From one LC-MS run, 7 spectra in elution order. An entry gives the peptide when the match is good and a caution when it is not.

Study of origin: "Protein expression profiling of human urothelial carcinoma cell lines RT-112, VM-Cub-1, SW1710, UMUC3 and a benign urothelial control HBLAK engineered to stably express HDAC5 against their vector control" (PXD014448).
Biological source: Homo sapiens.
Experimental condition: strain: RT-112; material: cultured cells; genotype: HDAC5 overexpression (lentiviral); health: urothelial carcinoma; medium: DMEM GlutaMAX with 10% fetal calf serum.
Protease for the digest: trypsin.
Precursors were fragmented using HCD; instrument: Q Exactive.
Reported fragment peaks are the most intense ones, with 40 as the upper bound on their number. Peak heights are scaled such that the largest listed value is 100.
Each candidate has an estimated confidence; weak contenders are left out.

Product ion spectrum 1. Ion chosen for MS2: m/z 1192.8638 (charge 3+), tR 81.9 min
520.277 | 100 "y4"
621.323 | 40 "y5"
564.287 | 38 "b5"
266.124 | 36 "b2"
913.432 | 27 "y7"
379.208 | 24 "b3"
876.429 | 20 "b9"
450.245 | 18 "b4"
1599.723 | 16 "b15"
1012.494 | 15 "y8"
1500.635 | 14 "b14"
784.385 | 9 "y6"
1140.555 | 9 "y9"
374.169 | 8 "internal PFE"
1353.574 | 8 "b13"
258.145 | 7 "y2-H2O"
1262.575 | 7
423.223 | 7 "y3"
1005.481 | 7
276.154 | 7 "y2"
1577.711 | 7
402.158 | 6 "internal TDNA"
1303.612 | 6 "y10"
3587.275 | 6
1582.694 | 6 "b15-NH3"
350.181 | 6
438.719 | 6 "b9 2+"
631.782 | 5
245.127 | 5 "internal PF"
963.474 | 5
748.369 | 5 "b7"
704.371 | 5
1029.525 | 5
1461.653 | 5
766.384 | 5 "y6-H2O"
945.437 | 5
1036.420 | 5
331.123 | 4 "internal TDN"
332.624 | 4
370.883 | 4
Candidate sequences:
1) (+57.02)-AHIANPSGASTEC(+57.02)FVTDNADGTYQVEYTPFEK: 0.70

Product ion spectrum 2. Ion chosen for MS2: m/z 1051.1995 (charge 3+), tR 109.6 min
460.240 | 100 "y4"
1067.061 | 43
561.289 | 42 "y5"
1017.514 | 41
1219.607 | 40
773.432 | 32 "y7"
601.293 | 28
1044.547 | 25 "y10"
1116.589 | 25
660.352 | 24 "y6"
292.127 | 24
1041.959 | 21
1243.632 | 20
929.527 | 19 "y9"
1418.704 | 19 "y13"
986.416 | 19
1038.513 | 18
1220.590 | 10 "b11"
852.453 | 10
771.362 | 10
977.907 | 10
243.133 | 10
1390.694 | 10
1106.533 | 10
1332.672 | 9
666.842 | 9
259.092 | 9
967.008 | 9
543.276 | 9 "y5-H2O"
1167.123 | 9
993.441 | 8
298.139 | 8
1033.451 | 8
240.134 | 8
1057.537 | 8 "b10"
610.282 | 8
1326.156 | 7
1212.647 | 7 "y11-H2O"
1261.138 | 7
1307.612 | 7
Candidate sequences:
1) K(+58.01)ILGQEGDASYLASEISTWDGVIVTPSEK: 0.30

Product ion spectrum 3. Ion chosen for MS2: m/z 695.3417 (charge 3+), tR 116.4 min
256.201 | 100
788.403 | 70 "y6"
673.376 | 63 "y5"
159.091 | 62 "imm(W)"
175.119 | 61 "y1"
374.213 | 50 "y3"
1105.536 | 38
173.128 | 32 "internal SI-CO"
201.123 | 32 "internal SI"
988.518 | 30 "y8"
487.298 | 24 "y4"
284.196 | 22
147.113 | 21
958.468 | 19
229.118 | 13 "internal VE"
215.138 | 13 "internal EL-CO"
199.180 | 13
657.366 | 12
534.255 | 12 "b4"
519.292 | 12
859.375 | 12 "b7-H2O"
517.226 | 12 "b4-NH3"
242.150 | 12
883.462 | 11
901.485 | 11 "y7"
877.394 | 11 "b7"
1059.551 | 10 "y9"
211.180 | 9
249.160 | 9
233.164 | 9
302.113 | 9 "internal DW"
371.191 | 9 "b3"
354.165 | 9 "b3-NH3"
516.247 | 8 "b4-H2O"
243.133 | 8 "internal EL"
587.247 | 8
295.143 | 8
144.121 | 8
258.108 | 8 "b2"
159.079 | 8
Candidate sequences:
1) QELYVEDFASIDWLAQR isolated at M+1: 0.99
Modifications: none
Elemental formula: C95H139N23O30
Calculated monoisotopic mass: 2082.0058 Da
Cleavages seen: 12 of 16
From protein: Lanosterol synthase (LSS, P48449)

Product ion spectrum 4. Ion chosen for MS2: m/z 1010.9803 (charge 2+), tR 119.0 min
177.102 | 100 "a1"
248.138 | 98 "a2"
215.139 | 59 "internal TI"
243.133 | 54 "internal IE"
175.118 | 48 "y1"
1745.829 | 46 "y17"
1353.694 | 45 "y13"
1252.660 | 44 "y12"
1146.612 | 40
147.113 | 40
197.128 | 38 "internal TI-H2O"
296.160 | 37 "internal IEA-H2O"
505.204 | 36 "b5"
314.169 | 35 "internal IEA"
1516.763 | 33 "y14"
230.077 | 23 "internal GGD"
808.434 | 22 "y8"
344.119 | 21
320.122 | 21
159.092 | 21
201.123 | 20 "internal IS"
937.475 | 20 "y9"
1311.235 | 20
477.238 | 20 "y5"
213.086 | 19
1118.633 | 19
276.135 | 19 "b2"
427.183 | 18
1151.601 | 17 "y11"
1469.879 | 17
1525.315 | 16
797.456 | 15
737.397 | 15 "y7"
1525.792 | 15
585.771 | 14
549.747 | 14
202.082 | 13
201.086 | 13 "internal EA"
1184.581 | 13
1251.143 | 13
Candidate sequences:
1) (+57.02)-FAGGDYTTTIEAFISASGR: 0.65

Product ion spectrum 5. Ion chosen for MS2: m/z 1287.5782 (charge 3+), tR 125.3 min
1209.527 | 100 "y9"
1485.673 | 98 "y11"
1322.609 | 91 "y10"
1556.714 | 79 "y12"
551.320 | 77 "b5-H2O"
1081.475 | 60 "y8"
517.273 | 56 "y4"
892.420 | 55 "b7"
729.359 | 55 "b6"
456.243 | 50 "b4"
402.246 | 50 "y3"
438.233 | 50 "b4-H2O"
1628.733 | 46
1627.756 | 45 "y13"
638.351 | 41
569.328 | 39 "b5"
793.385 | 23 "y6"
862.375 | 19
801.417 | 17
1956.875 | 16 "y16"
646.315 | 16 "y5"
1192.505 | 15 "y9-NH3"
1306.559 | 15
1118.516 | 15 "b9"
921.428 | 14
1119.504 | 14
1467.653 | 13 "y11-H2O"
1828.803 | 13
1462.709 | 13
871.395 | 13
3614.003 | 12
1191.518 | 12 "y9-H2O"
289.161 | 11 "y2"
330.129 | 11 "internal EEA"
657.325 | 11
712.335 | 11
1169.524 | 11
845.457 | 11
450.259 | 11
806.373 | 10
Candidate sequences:
1) (+57.02)-SPLTIC(+57.02)YPEYTGSNTYEEAAAYIQC(+57.02)QFEDLNR: 0.70

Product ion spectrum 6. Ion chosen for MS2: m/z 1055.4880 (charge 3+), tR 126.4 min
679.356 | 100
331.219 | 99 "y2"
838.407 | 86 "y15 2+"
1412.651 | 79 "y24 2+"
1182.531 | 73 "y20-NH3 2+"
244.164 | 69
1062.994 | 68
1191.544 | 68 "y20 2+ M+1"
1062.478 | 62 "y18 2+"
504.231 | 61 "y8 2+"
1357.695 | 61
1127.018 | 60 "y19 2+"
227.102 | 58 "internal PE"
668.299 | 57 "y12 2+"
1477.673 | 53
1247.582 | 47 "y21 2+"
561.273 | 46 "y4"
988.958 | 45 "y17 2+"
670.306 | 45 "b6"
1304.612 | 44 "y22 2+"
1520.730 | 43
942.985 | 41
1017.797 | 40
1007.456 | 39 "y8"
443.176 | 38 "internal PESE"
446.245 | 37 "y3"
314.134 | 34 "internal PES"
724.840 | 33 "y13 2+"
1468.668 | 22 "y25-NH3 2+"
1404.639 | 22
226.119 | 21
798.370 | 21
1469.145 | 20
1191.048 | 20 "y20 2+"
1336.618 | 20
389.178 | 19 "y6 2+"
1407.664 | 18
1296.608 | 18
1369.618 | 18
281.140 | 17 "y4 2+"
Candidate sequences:
1) LPESENLQEFWDNLIGGVDMVTDDDRR isolated at M+1: 0.65
2) LPESEN(+0.98)LQEFWDNLIGGVDMVTDDDRR: 0.20
Deamidation and a 13C precursor both add about 1 Da.

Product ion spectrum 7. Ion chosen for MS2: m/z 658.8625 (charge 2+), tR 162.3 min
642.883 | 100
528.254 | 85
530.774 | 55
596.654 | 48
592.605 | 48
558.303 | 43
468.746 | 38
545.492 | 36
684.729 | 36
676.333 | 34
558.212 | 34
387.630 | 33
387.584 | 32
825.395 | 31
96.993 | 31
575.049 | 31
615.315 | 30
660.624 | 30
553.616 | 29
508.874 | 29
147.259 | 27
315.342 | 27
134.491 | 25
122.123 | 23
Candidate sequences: unidentified